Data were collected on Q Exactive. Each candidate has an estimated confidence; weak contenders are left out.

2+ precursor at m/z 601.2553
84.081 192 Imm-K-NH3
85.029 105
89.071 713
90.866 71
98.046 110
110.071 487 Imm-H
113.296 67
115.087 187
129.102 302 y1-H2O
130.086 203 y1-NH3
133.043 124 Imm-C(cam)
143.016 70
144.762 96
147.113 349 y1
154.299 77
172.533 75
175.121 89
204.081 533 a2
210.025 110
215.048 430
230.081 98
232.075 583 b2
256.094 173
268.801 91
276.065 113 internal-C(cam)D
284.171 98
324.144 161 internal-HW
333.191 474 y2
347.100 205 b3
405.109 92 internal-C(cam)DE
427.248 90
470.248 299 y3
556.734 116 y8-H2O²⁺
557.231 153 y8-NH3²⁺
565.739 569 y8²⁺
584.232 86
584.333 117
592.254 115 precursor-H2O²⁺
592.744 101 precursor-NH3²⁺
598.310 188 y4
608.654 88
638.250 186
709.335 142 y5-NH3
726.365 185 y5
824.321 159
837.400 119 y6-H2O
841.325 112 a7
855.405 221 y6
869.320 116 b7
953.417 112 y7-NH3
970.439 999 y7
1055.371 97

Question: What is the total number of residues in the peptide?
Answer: The peptide has 9 residues.

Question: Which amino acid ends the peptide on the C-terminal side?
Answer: K = lysine.

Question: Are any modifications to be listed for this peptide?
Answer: Yep: carbamidomethylation on C2.

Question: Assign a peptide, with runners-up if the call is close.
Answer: AC(cam)DEQQHWK (firm, 99%)

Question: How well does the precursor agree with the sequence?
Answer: The error is -1.8 ppm, given a calculated m/z of 601.2564.

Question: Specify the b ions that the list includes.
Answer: b2, b3 and b7.

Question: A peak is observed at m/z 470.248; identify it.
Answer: mz=470.248; ion=y3; description=the last 3 residues (HWK), charge 1+

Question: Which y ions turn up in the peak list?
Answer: y1, y2, y3, y4, y5, y6, y7 and y8.